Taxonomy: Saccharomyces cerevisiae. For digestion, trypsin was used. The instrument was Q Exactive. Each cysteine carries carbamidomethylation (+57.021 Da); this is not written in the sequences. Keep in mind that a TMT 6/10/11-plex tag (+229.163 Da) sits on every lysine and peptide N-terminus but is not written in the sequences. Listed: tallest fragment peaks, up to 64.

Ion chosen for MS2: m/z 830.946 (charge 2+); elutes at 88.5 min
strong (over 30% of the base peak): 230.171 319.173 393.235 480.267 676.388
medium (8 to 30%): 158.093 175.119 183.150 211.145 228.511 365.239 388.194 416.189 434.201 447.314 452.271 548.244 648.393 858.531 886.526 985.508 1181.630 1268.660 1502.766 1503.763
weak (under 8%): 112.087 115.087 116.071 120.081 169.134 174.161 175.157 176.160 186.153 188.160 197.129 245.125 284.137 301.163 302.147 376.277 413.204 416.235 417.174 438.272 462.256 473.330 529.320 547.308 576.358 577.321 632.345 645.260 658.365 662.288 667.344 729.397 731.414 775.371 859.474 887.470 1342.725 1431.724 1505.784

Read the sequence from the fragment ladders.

For precursor m/z 830.946 and charge 2+: neutral mass 1659.877 Da.

y series (read from the C-terminus; start 19.018, water plus a proton):
y1 175.119: +156.101 = R
y3 319.173: +144.054 = a gap that fits G + S (order open)
y4 434.201: +115.028 = tentatively D
y(n) 548.244: +114.043 = tentatively N, or G + G
y(n) 662.288: +114.044 = N
y(n) 775.371: +113.083 = L/I
y(n) 985.508: +210.137 = a gap that fits L/I + P (order open)
y(n) 1181.630: +196.122 = a gap that fits P + V (order open)
y(n) 1268.660: +87.030 = S
From: last y ion; to: whole peptide (MH+); difference: 392.22 = Y with the terminal +229.16

b series, read from the N-terminus, starting from a proton (1.007):
b1 393.235: +392.228 = Y with the terminal +229.16
b2 480.267: +87.032 = S
b3 577.321: +97.054 = P
b4 676.388: +99.067 = V
b6 886.526: +210.138 = a gap that fits L/I + P (order open)
b(n) 1342.725: +456.199 = a stretch that the mass alone does not identify
Interval from the last b ion to the full peptide (MH+ less H2O): 300.15 = a stretch that the mass alone does not identify

What the steps support is YSPV[gap 210.138]LN[gap 114.043][gap 115.028][gap 144.054]R; they leave the rest open. Any L could be I.

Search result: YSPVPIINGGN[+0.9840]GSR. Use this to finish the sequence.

PI accounts for the 210.138 gap (calc. 210.137).
GG accounts for the 114.043 gap (calc. 114.043).
N[+0.9840] accounts for the 115.028 gap (calc. 115.027).
GS accounts for the 144.054 gap (calc. 144.053).
Peptide mass: 1659.878 Da (calculated).

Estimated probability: 99%
Peak identities:
319.173	y3
230.171	intact tag
676.388	b4
480.267	b2
393.235	b1
985.508	y10
1181.630	y12
365.239	a1
648.393	a4
175.119	y1
1268.660	y13
434.201	y4
452.271	a2
886.526	b6
183.150	internal PI-CO
211.145	internal PI
416.189	y4-H2O
858.531	a6
548.244	y6
158.093	y1-NH3
775.371	y8
662.288	y7
302.147	y3-NH3
1342.725	b11
417.174	y4-NH3
169.134	internal PV-CO
245.125	y2-NH3
301.163	y3-H2O
112.087	immonium R-NH3
577.321	b3
438.272	internal PIIN
462.256	b2-H2O
645.260	y7-NH3
197.129	internal PV